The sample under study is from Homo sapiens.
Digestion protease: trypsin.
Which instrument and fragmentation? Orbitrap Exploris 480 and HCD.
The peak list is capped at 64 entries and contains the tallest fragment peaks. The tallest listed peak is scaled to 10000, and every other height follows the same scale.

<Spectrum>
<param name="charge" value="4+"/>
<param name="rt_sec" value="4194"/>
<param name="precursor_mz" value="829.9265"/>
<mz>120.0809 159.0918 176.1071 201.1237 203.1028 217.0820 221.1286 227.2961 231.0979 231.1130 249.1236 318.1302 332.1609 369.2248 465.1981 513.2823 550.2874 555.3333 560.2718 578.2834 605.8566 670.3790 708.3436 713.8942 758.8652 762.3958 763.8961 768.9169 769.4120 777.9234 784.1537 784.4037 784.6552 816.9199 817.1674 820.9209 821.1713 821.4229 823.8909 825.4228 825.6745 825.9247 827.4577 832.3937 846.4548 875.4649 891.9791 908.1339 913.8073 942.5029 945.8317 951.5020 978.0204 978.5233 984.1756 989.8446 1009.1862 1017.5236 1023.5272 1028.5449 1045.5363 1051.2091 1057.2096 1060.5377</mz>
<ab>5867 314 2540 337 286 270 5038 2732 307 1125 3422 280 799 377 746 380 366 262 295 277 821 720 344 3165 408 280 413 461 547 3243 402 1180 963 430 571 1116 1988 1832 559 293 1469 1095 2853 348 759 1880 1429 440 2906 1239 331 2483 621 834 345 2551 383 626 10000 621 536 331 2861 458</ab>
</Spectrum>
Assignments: 1023.5272 -> y27+++, 120.0809 -> immonium F, 221.1286 -> a2, 249.1236 -> b2, 777.9234 -> y13++, 713.8942 -> y12++, 913.8073 -> y24+++, 1057.2096 -> y28+++, 827.4577 -> y14++, 989.8446 -> y26+++, 951.5020 -> y25+++, 875.4649 -> y23+++, 825.6745 -> parent-NH3++++, 891.9791 -> y15++, 942.5029 -> y16++, 231.1130 -> b2-H2O, 825.9247 -> parent-NH3++++ isotope, 978.5233 -> y17++ isotope, 605.8566 -> y10++, 332.1609 -> b3-H2O, 846.4548 -> y22+++, 465.1981 -> b4, 670.3790 -> y11++, 1028.5449 -> y18++, 978.0204 -> y17++, 769.4120 -> y13-NH3++, 768.9169 -> y13-H2O++, 758.8652 -> b14-H2O++, 369.2248 -> y3, 550.2874 -> a5, 832.3937 -> b15++, 708.3436 -> b13-H2O++, 159.0918 -> immonium W, 231.0979 -> int TE, 560.2718 -> b5-H2O, 825.4228 -> parent-H2O++++, 203.1028 -> int TT, 318.1302 -> int TTD, 578.2834 -> b5, 217.0820 -> int TD, 555.3333 -> y9++
Candidates:
#1 FTTDLDSPRDLTATEVQSETALLTWRPPR [secure, 99%]
Backbone bonds with an ion: 18 of 28
From protein: Tenascin (TNC, P24821)
Taxon: Homo sapiens
Observed mass: 3315.677 Da